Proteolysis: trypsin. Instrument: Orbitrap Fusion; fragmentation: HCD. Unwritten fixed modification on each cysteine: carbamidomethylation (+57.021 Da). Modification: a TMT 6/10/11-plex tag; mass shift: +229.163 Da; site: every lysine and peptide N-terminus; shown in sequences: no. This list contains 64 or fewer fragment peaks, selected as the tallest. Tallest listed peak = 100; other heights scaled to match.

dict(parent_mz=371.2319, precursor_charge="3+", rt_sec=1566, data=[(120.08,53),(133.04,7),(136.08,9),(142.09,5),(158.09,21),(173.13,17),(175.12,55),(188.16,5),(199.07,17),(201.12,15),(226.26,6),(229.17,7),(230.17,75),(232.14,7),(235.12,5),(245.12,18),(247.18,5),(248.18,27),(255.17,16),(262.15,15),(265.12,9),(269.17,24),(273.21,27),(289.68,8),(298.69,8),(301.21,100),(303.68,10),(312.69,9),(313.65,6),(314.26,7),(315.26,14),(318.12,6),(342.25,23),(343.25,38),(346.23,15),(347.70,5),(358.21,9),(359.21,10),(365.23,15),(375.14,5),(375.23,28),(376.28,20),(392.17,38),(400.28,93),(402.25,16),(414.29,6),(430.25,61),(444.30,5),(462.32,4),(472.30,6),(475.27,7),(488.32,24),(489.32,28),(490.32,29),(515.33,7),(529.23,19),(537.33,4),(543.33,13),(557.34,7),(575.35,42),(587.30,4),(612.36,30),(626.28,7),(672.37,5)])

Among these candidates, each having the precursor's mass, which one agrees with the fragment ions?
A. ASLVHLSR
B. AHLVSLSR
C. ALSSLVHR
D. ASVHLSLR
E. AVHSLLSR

E, sequence AVHSLLSR. Compare the matched b and y ions: 4 for A, 4 for B, 3 for C, 5 for D and 10 for E.

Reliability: 99%
Assigned peaks: y1 = 175.12; y2 = 262.15; y3 = 375.23; y4 = 488.32; y5 = 575.35; b1 = 301.21; b2 = 400.28; b3 = 537.33; b3++ = 269.17; b4++ = 312.69; y1-NH3 = 158.09; y2-NH3 = 245.12; y3-NH3 = 358.21; y5-H2O = 557.34; y6-H2O++ = 347.70; b4-H2O++ = 303.68; a1 = 273.21; prec-H2O+++ = 365.23; int(SL-CO) = 173.13; int(SL) = 201.12; whole tag = 230.17